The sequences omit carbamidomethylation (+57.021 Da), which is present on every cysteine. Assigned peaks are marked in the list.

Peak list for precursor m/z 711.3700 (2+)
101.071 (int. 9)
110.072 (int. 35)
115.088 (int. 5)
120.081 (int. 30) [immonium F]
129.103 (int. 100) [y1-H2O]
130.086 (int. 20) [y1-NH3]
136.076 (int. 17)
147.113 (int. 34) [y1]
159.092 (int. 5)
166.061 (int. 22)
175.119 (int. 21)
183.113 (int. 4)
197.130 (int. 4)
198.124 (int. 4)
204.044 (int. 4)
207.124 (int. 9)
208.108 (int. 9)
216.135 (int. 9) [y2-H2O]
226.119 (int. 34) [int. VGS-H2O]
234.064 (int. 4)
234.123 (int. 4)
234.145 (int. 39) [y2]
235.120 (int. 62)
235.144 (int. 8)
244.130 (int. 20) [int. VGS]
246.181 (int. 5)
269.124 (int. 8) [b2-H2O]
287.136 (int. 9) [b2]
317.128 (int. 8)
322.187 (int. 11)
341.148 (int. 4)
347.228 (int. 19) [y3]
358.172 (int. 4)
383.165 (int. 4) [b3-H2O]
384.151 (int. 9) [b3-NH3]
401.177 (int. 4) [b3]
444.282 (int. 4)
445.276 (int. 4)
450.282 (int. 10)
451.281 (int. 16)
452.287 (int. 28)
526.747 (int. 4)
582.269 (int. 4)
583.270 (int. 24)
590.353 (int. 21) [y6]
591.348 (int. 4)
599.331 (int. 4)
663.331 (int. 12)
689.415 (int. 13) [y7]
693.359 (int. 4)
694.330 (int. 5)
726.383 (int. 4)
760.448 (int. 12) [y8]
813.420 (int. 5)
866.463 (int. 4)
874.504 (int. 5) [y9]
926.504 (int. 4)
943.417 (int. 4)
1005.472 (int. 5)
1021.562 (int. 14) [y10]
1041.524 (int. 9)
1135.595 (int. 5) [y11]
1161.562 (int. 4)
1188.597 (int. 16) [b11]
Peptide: [+43.0058]-DKNFNAVGSVLSK
Est. probability: 0.99
Chemical formula: C61H100N18O21; Calculated mass: 1420.7310 Da; Matched intensity: 50%; Source protein: Vacuolar protein sorting-associated protein 33A (VPS33A, Q96AX1); Protein positions: 301-313; Observed mass: 1420.725 Da

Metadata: The sample under study is from Homo sapiens. Conditions of this sample: material: lung tissue; clinical group: lung squamous cell carcinoma tumor; method: label-free LC-MS/MS, Q Exactive, basic reversed-phase fractionation; fraction: bRPLC fraction 06. The proteins underwent trypsin digestion. Fragment ions were generated by HCD.